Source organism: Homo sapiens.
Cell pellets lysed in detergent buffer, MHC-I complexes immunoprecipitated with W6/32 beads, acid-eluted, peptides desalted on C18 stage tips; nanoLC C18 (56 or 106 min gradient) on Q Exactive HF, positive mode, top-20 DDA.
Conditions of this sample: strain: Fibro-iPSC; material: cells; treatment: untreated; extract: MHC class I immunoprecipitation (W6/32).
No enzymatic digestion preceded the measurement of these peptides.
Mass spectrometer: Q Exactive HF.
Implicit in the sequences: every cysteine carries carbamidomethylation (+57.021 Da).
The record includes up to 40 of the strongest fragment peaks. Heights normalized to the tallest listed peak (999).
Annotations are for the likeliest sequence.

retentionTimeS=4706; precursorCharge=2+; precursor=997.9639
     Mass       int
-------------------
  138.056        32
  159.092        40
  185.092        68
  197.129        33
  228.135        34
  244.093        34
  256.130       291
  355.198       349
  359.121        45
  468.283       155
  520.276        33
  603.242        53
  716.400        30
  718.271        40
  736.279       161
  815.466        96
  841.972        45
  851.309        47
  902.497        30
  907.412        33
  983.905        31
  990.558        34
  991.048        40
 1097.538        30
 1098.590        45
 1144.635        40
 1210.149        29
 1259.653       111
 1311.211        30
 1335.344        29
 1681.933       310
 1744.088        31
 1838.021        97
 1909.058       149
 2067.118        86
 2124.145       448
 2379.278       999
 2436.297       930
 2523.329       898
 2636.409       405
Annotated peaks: 359.121 is y3-H2O, 520.276 is b4, 716.400 is b6, 718.271 is y6-H2O, 736.279 is y6, 815.466 is b7, 851.309 is y7, 902.497 is b8, 1144.635 is b10, 1259.653 is b11
Best match: IKDYPVVSIEDPFDQDD (0.90)
Calculated mass: 1993.9157 Da; Error: -1.2 ppm; Bond coverage: 6 of 16; Protein: Alpha-enolase (ENO1, P06733); Position in protein: 284-300; Residues the ladder does not order: I1-Y4, P5-V6, I9-E10, P12-D17